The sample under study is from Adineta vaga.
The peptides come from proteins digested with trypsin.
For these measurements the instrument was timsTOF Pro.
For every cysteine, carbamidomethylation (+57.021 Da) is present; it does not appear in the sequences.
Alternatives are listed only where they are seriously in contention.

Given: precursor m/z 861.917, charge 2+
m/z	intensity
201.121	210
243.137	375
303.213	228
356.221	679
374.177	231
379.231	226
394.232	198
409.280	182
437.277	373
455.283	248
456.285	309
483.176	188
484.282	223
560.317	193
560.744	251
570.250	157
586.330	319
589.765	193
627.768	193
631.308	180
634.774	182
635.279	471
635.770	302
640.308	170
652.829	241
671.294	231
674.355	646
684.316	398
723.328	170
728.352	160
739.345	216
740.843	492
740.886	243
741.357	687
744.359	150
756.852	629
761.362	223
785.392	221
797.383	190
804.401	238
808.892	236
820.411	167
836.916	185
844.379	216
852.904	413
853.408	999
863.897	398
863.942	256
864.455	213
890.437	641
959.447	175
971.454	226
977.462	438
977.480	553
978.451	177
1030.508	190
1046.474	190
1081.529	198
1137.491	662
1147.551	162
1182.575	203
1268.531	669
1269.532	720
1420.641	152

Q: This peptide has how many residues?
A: A total of 14 residues.

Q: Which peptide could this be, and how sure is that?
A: ELLVMCSSENEQKR
Chance of being right: 99%

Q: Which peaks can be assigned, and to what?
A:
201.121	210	?
243.137	375	b2
303.213	228	y2
356.221	679	b3
374.177	231	?
379.231	226	?
394.232	198	?
409.280	182	?
437.277	373	b4-H2O
455.283	248	b4
456.285	309	?
483.176	188	?
484.282	223	?
560.317	193	y4
560.744	251	y9-NH3^2+
570.250	157	?
586.330	319	b5
589.765	193	?
627.768	193	?
631.308	180	?
634.774	182	y10^2+
635.279	471	?
635.770	302	?
640.308	170	?
652.829	241	?
671.294	231	?
674.355	646	y5
684.316	398	y11^2+
723.328	170	?
728.352	160	b6-H2O
739.345	216	?
740.843	492	y12^2+
740.886	243	?
741.357	687	?
744.359	150	?
756.852	629	?
761.362	223	?
785.392	221	y6-H2O
797.383	190	y13^2+
804.401	238	?
808.892	236	?
820.411	167	?
836.916	185	?
844.379	216	?
852.904	413	precursor-H2O^2+
853.408	999	precursor-NH3^2+
863.897	398	?
863.942	256	?
864.455	213	?
890.437	641	y7
959.447	175	y8-H2O
971.454	226	?
977.462	438	y8
977.480	553	?
978.451	177	?
1030.508	190	?
1046.474	190	?
1081.529	198	?
1137.491	662	y9
1147.551	162	?
1182.575	203	?
1268.531	669	y10
1269.532	720	y10 isotope
1420.641	152	?

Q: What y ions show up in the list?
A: y2, y4, y5, y7, y8, y9, y10, y11, y12 and y13.